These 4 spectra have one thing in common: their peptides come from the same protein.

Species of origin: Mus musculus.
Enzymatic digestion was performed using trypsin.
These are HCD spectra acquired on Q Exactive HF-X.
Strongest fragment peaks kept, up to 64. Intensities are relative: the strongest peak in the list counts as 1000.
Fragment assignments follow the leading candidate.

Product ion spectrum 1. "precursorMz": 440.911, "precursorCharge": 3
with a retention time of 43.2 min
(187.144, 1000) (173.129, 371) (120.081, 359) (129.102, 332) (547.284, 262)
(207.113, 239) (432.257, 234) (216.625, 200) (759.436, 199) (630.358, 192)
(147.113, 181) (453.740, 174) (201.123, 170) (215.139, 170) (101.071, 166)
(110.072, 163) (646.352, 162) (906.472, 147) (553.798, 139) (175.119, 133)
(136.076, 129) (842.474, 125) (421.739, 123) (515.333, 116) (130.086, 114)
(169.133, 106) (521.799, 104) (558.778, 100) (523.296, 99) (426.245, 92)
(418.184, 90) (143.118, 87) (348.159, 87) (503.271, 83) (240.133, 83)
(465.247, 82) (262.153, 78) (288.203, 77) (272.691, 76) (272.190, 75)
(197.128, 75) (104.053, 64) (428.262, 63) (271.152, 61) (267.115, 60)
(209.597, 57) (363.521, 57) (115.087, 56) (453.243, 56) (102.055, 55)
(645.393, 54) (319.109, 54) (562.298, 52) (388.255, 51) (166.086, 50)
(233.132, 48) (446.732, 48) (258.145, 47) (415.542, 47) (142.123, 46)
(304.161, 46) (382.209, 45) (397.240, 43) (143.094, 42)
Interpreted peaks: 147.113 [y1], 432.257 [y3], 547.284 [y4], 646.352 [y5], 759.436 [y6], 906.472 [y7], 453.740 [y7^2+], 503.271 [y8^2+], 553.798 [y9^2+], 215.139 [b2], 129.102 [y1-H2O], 130.086 [y1-NH3], 842.474 [y7-CH4SO], 421.739 [y7-CH4SO^2+], 521.799 [y9-CH4SO^2+], 197.128 [b2-H2O], 397.240 [b4-H2O], 187.144 [a2], 348.159 [internal TVM[+15.9949]], 102.055 [imm(E)], 104.053 [imm(M)]
Assignment: TLTVM[+15.9949]LVDERK
Estimated probability: 99%

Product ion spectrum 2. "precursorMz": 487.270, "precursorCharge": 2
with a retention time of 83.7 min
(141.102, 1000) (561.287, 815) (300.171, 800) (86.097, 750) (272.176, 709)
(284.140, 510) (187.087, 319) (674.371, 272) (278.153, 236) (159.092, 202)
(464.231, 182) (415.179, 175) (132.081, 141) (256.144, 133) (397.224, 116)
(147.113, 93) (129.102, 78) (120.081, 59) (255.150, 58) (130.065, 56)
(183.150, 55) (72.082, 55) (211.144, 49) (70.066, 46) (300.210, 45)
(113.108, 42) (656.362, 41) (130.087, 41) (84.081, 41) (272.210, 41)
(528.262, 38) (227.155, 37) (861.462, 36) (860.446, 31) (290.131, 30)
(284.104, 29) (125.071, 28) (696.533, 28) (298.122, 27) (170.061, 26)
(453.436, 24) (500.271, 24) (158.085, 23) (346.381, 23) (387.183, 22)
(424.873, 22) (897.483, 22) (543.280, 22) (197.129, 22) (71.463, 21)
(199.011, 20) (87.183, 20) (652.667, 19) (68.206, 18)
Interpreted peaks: 147.113 [y1], 278.153 [y2], 464.231 [y3], 561.287 [y4], 674.371 [y5], 860.446 [y6], 300.171 [b2], 129.102 [y1-H2O], 130.087 [y1-NH3], 272.176 [a2], 183.150 [internal IP-CO], 211.144 [internal IP], 256.144 [internal PW-CO], 284.140 [internal PW], 397.224 [internal WIP], 415.179 [internal PWM], 528.262 [internal IPWM], 70.066 [imm(P)], 84.081 [imm(K-NH3)], 86.097 [imm(L/I)], 159.092 [imm(W)]
Assignment: LWIPWMK
Estimated probability: 99%

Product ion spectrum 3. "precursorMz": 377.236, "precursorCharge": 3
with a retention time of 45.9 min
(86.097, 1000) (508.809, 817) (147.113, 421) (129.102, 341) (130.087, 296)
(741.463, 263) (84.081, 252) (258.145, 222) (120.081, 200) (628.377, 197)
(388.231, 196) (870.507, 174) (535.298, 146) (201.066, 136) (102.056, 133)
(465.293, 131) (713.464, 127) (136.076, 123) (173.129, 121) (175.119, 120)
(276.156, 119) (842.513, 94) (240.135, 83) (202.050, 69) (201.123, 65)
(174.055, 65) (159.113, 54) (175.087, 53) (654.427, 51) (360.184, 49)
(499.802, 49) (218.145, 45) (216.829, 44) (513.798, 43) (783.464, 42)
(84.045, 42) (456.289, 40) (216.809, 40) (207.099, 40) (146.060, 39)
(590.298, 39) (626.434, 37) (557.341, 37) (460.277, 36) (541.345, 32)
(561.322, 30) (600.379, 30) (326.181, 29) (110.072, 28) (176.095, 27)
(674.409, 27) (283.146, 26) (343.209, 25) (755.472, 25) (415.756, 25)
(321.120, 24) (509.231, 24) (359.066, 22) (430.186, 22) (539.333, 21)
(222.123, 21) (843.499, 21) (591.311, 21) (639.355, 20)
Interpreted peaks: 147.113 [y1], 276.156 [y2], 460.277 [y4], 561.322 [y5], 674.409 [y6], 415.756 [y7^2+], 465.293 [y8^2+], 508.809 [y9^2+], 201.123 [b2], 456.289 [b4], 741.463 [b7], 129.102 [y1-H2O], 130.087 [y1-NH3], 258.145 [y2-H2O], 499.802 [y9-H2O^2+], 173.129 [a2], 713.464 [a7], 343.209 [internal SVR], 84.045 [imm(E-H2O)], 84.081 [imm(K-NH3)], 86.097 [imm(L/I)], 102.056 [imm(E)]
Assignment: LSVRITALEK
Estimated probability: 99%

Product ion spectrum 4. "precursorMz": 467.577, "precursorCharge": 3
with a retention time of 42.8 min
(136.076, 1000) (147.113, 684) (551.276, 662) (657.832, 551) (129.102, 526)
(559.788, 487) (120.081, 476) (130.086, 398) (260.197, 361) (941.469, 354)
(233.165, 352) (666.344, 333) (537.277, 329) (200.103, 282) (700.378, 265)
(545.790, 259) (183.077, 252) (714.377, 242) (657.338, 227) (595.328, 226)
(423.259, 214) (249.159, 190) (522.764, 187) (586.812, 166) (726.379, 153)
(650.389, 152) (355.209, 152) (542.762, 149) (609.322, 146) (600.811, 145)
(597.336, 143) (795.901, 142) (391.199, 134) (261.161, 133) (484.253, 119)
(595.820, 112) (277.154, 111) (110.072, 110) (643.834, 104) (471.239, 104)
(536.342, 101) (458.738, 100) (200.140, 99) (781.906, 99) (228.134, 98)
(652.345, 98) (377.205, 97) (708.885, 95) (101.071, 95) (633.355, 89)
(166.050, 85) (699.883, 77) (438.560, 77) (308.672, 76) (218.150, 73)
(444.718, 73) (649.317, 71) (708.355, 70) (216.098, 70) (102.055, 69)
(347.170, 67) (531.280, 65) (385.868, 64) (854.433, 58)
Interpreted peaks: 147.113 [y1], 218.150 [y2], 355.209 [y3], 484.253 [y4], 597.336 [y5], 726.379 [y6], 854.433 [y7], 941.469 [y8], 471.239 [y8^2+], 200.103 [b2], 347.170 [b3], 129.102 [y1-H2O], 130.086 [y1-NH3], 200.140 [y2-H2O], 183.077 [b2-NH3], 657.338 [b6-H2O], 101.071 [imm(Q)], 102.055 [imm(E)], 110.072 [imm(H)], 120.081 [imm(F)]
Assignment: AQFLSQELEHAK
Estimated probability: 99%

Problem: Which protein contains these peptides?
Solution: Filamin A-interacting protein 1-like (Filip1l, Q6P6L0).

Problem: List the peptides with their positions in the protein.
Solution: LSVRITALEK (418-427), TLTVMLVDERK (493-503), AQFLSQELEHAK (668-679), LWIPWMK (859-865).

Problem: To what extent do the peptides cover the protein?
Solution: 4% coverage, from 40 of 1131 residues.